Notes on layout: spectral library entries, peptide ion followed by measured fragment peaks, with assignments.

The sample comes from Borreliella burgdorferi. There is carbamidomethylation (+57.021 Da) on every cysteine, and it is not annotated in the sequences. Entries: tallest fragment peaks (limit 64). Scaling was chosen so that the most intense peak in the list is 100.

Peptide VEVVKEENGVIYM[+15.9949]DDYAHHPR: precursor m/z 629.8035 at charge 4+
```text
110.072:32 imm. H
129.103:66
130.087:10
136.076:47 imm. Y
146.060:13
147.113:11
171.150:11
174.055:54
175.119:21 y1
187.054:21
201.124:68 a2
202.050:13
220.635:24
229.119:60 b2
230.082:12
232.075:12
249.160:10
255.146:15 y2-NH3
272.172:99 y2
328.187:16 b3
343.209:12
390.700:9 y6(2+)
409.231:42 y3
440.263:77
497.284:68
505.726:10 y8(2+)
541.226:10
546.291:31 y4
547.245:15 y9-CH4SO(2+)
570.217:11
579.243:18 y9(2+)
584.316:100
617.327:23 y5
657.322:14
660.776:25 y10(2+)
685.320:17 y11-CH4SO(2+)
717.319:18 y11(2+)
723.258:13
756.386:10
780.390:32 y6
785.359:30
794.296:13
802.384:77 b14-H2O(2+)
806.873:27
829.278:10
851.317:37
868.342:28
895.417:22 y7
936.407:10
957.337:25
964.402:17
967.472:11 b9-NH3
972.490:38
981.425:25 y16(2+)
984.500:20 b9
1010.443:35 y8
1043.525:37
1070.425:11
1093.479:26 y9-CH4SO
1157.475:16 y9
1172.568:23
1256.541:25 y10-CH4SO
1320.540:14 y10
1369.625:12 y11-CH4SO
```
Match probability: 99%

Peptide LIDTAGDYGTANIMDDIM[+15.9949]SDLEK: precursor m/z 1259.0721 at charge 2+
```text
120.081:11
129.102:13 y1-H2O
136.076:12 imm. Y
199.181:33 a2
217.083:19 internal-DT
227.176:15 b2
258.146:14 y2-H2O
270.109:15
276.155:14 y2
342.203:30 b3
345.141:17 internal-DTAG
383.194:18
389.241:17 y3
399.224:16
401.204:24 internal-IDTA
425.240:17 b4-H2O
443.250:13 b4
458.226:16
460.168:27
496.278:22 b5-H2O
569.332:31
573.252:14
591.301:31 y5
623.233:18
668.326:13 b7-H2O
674.334:21 y6-CH4SO
686.337:24 b7
718.306:12
736.312:12
738.335:35 y6
787.421:24 y7-CH4SO
831.395:13 b8-H2O
851.418:21 y7
902.449:12 y8-CH4SO
911.478:11
966.449:40 y8
1017.483:21 y9-CH4SO
1018.471:13 y9-CH4SO M+1
1026.571:100
1060.503:12 b11-H2O
1081.475:53 y9
1139.656:17
1148.517:48 y10-CH4SO
1174.532:11 b12-H2O
1212.514:98 y10
1261.605:16 y11-CH4SO
1301.703:11
1302.720:14
1325.598:34 y11
1375.642:34 y12-CH4SO
1417.762:12
1439.636:45 y12
1446.679:36 y13-CH4SO
1510.678:34 y13
1517.795:12
1547.727:20 y14-CH4SO
1604.764:52 y15-CH4SO
1611.733:28 y14
1668.747:72 y15
1767.828:21 y16-CH4SO
1831.811:32 y16
1939.872:15 y18-CH4SO
1940.862:32 y18-CH4SO M+1
1946.822:13 y17
```
Match probability: 99%